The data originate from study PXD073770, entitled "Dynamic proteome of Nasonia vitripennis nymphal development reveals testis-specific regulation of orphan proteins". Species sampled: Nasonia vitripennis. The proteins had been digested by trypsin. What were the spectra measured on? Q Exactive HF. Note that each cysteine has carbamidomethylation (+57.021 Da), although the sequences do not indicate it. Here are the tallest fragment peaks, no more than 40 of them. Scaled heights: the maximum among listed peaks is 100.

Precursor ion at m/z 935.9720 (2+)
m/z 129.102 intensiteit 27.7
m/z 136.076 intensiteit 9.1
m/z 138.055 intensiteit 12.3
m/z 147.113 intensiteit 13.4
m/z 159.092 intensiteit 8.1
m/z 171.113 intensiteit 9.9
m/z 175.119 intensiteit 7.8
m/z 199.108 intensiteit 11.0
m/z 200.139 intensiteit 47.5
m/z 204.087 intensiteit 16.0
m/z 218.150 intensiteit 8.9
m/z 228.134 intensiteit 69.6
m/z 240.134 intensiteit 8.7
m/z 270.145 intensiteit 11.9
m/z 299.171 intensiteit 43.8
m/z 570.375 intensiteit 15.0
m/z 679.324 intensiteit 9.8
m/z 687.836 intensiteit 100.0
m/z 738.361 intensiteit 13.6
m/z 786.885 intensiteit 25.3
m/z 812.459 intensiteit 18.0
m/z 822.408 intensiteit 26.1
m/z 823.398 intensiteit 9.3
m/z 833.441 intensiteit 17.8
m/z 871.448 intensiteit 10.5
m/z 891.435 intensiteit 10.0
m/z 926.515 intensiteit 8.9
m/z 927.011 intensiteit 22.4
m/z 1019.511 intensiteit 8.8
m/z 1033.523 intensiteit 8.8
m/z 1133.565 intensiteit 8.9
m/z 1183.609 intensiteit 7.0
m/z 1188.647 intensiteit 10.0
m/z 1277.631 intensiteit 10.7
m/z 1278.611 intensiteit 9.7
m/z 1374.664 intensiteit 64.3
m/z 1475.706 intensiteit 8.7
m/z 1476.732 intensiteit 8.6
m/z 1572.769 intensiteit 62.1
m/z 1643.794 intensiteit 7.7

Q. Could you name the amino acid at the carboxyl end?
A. Residue: lysine (K).

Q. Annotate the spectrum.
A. {"147.113": "y1", "218.150": "y2", "833.441": "y8", "1019.511": "y9", "1133.565": "y10", "1374.664": "y13", "687.836": "y13^2", "1475.706": "y14", "738.361": "y14^2", "1572.769": "y15", "786.885": "y15^2", "1643.794": "y16", "822.408": "y16^2", "228.134": "b2", "299.171": "b3", "129.102": "y1-18", "679.324": "y13-17^2", "200.139": "a2", "171.113": "int PT-28", "199.108": "int PT", "270.145": "int APT", "159.092": "imm W"}

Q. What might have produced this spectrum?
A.
1) NIAPTPGSNWSNTAELAK (0.99)

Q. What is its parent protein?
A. Tudor domain-containing protein (A0A7M7QCB7), residues 1276 to 1293 (shared; other genes: 2).

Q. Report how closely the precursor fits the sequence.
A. The deviation from the calculated m/z of 935.9683 is +3.9 ppm.

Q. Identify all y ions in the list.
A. y1, y2, y8, y9, y10, y13, y14, y15 and y16.